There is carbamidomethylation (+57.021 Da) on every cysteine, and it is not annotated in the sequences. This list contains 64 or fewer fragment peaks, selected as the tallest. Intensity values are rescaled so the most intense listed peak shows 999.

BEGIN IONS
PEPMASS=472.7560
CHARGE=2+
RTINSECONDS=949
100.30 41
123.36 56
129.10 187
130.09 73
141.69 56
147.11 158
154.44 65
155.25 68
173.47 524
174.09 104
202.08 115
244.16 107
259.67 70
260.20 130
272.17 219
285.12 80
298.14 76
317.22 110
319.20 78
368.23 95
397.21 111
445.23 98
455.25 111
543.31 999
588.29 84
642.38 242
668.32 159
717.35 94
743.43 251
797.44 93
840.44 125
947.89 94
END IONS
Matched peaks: 147.11 is y(1) +K | 317.22 is y(3) +AV | 543.31 is y(5) +PE | 642.38 is y(6) +V | 743.43 is y(7) +T | 202.08 is b(2) +NS | 129.10 is y(1)-H2O | 130.09 is y(1)-NH3 | 285.12 is b(3)-H2O | 174.09 is a(2) | 298.14 is internal-PEA | 397.21 is internal-VPEA
Ranking:
1. NSTVPEAVK | firm
Chemical formula: C40H69N11O15
Theoretical neutral mass: 943.4975 Da
Backbone bonds with an ion: 5 of 8
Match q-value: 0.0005
From protein: RNA polymerase II degradation factor 1 (def1, B6K1K5)
Order not fixed by the main ion series: N1-S2, P5-E6, A7-V8

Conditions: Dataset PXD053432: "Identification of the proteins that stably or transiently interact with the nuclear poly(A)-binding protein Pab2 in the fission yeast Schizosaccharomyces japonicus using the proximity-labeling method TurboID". The biological material was derived from Schizosaccharomyces japonicus. Conditions of this sample: material: vegetative cells; genotype: Pab2-TurboID fusion; treatment: bait: Pab2-TurboID proximity labeling; extract: streptavidin enrichment of biotinylated proteins. Proteins were digested with trypsin. Instrument: Orbitrap Fusion (fragmentation by HCD).